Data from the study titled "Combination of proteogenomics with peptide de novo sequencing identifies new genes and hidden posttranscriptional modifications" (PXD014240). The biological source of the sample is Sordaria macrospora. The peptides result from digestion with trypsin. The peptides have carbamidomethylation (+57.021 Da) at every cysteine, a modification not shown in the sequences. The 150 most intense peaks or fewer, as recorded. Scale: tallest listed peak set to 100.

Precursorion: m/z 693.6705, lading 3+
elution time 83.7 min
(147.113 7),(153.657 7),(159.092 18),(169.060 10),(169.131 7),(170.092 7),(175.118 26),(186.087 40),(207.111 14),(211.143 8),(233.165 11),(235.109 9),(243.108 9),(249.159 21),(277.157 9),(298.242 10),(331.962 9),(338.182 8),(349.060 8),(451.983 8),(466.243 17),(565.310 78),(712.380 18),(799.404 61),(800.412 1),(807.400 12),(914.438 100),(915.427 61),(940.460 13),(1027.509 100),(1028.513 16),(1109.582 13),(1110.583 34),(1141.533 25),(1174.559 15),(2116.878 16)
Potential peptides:
* GQGAYAAANTFLDSFVQYR (confidence 0.99)
Mods: none | Monoisotopic mass: 2077.9858 Da | Mass error: +1.9 ppm
Fragment assignments: 169.060 [b2-NH3+] | 175.118 [y1+] | 186.087 [b2+] | 207.111 [internal AY-CO] | 235.109 [internal AY] | 243.108 [b3+] | 338.182 [y2+] | 466.243 [y3+] | 565.310 [y4+] | 712.380 [y5+] | 799.404 [y6+] | 800.412 [y6+ 13C] | 914.438 [y7+] | 1027.509 [y8+] | 1028.513 [y8+ 13C]